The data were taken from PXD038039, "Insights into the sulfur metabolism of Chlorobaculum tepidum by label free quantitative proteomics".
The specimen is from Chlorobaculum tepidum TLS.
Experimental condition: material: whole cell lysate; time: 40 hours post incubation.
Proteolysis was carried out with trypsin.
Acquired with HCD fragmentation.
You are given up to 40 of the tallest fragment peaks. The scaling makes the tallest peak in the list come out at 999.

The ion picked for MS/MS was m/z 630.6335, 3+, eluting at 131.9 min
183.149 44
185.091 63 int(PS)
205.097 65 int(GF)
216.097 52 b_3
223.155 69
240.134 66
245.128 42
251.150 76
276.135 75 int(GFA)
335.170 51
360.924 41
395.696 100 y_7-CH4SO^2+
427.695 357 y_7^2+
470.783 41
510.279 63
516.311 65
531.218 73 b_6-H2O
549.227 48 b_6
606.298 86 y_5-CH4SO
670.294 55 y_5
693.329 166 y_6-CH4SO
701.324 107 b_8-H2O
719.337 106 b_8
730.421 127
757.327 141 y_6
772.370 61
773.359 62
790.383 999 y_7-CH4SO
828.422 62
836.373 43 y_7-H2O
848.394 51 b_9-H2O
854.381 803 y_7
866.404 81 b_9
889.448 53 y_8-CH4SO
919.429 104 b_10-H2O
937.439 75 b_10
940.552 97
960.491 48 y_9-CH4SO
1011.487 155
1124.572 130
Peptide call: TGGFEGIGFAVPSNM[Oxidation]AYR
Reliability: 0.90
Elemental formula: C84H124N22O26S
Calculated mass: 1888.8778 Da
Source protein: Serine protease (CT1447, Q8KCH4)
Residues: 272-289